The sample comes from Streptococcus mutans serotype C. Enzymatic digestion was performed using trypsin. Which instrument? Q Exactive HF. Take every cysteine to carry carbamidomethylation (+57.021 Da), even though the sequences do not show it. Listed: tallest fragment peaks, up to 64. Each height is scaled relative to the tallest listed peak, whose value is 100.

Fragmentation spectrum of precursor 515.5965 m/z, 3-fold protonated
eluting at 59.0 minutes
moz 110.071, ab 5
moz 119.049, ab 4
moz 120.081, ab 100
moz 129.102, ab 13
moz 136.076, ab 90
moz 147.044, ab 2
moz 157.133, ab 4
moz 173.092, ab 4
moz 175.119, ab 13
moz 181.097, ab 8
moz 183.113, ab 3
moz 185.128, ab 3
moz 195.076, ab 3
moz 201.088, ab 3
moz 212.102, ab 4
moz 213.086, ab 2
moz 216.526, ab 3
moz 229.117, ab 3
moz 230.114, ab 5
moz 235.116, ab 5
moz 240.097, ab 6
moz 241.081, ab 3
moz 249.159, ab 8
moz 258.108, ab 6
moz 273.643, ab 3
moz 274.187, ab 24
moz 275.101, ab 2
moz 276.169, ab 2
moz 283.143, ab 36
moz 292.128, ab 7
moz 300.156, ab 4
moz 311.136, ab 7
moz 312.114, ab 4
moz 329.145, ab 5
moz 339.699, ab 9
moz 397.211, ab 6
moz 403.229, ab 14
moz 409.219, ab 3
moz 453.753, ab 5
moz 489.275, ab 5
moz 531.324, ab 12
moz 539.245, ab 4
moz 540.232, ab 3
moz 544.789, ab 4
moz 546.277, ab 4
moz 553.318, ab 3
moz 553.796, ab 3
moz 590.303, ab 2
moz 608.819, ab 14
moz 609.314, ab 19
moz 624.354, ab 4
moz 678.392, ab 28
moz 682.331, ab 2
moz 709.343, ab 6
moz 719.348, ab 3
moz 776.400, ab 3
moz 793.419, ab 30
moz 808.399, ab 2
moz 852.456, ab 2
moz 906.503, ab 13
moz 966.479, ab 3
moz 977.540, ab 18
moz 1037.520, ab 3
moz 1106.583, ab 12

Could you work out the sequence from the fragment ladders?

From precursor m/z 515.5965 and charge 3+, the neutral mass comes to 1543.768 Da.

We read the y series from the C-terminus, starting from water plus a proton (19.018):
y1 175.119: +156.101 = R
y2 274.187: +99.068 = V
y3 403.229: +129.042 = E
y4 531.324: +128.095 = K
y5 678.392: +147.068 = F
y6 793.419: +115.027 = D
y7 906.503: +113.084 = L/I
y8 977.540: +71.037 = A
y9 1106.583: +129.043 = E
Intact peptide (MH+) less the final y ion: 438.19 = an unassigned stretch

Partial sequence: [gap 438.19]EALDFKEVR. Read L as L or I.

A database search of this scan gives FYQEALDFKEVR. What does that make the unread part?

- FYQ: calculated 438.190, observed 438.19
The whole peptide comes to 1543.767 Da, against 1543.768 measured.

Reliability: 99%
Fragment assignments: 120.081: Imm-F, 136.076: Imm-Y, 157.133: AL-CO internal, 173.092: EA-CO internal, 175.119: y1+, 185.128: AL internal, 201.088: EA internal, 229.117: LD internal, 230.114: QE-CO internal, 240.097: QE-H2O internal, 258.108: QE internal, 274.187: y2+, 276.169: FK internal, 283.143: a2+, 292.128: YQ internal, 300.156: ALD internal, 311.136: b2+, 329.145: QEA internal, 339.699: y5++, 397.211: y6++, 403.229: y3+, 453.753: y7++, 489.275: y8++, 531.324: y4+, 544.789: y9-H2O++, 553.796: y9++, 608.819: y10-H2O++, 609.314: y10-NH3++, 678.392: y5+, 793.419: y6+, 906.503: y7+, 977.540: y8+, 1106.583: y9+
Probably co-isolated: YIEDPHTAVASAVYHAYR, 4+, precursor 516.50. Ions: 409.219: y3+, 546.277: y4+, 709.343: y5+, 966.479: y8+, 1037.520: y9+